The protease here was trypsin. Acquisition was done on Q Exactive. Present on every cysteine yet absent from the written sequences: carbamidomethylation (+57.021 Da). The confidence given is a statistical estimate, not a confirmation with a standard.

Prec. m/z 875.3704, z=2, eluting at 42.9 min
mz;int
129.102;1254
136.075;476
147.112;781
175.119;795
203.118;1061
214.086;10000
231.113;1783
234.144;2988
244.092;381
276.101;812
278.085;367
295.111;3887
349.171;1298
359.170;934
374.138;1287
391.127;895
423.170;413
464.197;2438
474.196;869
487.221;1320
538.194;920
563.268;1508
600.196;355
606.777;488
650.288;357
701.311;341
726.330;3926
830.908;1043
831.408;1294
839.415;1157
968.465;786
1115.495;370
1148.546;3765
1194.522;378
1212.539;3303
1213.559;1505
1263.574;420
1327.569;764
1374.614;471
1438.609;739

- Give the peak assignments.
  147.112,y1
234.144,y2
349.171,y3
464.197,y4
563.268,y5
726.330,y6
839.415,y7
968.465,y8
1115.495,y9
1212.539,y10
606.777,y10^2
1327.569,y11
295.111,b2
423.170,b3
538.194,b4
129.102,y1-H2O
1148.546,y10-CH4SO
1194.522,y10-H2O
1263.574,y11-CH4SO
1438.609,y12-NH3
231.113,b2-CH4SO
359.170,b3-CH4SO
474.196,b4-CH4SO
244.092,int(QD)
276.101,int(M[Oxidation]Q)
374.138,int(PM[Oxidation]E)
391.127,int(M[Oxidation]QD)
487.221,int(PM[Oxidation]EI)
650.288,int(PM[Oxidation]EIY)
136.075,Imm-Y

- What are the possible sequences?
  1. FM[Oxidation]QDPM[Oxidation]EIYVDDSK - 0.99

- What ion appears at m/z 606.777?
  m/z 606.777 is labelled y10^2, which refers to the last 10 residues (PMEIYVDDSK), charge 2+.

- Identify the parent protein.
  RNA helicase (PANT1444_LOCUS2960, A0A7S0HC35), residues 255 to 268 (shared; other genes: 1).

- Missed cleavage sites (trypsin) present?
  Zero.

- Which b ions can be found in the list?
  b2, b3 and b4.